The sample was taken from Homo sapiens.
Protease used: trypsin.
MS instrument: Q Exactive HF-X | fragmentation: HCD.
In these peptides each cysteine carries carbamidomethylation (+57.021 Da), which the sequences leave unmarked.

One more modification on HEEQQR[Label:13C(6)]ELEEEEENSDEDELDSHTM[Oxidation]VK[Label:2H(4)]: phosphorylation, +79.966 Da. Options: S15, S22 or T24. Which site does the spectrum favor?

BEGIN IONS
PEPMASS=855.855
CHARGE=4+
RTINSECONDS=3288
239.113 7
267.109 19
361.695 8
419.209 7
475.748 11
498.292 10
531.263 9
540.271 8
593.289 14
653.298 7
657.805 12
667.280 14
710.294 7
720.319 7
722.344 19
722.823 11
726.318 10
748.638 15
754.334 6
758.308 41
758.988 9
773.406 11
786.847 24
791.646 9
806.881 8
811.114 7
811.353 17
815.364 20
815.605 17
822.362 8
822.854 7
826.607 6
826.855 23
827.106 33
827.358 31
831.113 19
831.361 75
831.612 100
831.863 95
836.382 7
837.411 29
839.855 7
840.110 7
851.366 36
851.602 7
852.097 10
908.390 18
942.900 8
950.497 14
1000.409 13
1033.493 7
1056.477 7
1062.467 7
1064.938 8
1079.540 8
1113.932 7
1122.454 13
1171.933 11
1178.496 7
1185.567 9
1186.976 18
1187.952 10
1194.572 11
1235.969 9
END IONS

So it is S15: HEEQQR[Label:13C(6)]ELEEEEENS[Phospho]DEDELDSHTM[Oxidation]VK[Label:2H(4)]. y8²⁺ at 475.748, y7 at 837.411 and y8 at 950.497 will fit S15 but will not fit S22. Ion(s) y8²⁺ at 475.748, y7 at 837.411 and y8 at 950.497: match for S15, no match for T24.

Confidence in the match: 99%
Annotation:
  239.113 a2
  267.109 b2
  361.695 y6²⁺
  419.209 y7²⁺
  475.748 y8²⁺
  498.292 y4
  531.263 y9-H2O²⁺
  540.271 y9²⁺
  593.289 b9²⁺
  653.298 y11-H2O²⁺
  657.805 b10²⁺
  754.334 y13-H3PO4²⁺
  786.847 b12²⁺
  811.353 y14-H3PO4²⁺
  831.361 precursor-H3PO4⁴⁺
  831.612 precursor-H3PO4⁴⁺ M+1
  831.863 precursor-H3PO4⁴⁺ M+2
  837.411 y7
  839.855 precursor-CH4SO⁴⁺
  840.110 precursor-CH4SO⁴⁺ M+1
  851.366 b13²⁺
  851.602 precursor-NH3⁴⁺
  908.390 b14²⁺
  942.900 b15-H3PO4²⁺
  950.497 y8
  1000.409 b16-H3PO4²⁺
  1064.938 b17-H3PO4²⁺
  1079.540 y9
  1113.932 b17²⁺
  1122.454 b18-H3PO4²⁺
  1185.567 b9
  1186.976 b19-H3PO4²⁺
  1194.572 y10
  1235.969 b19²⁺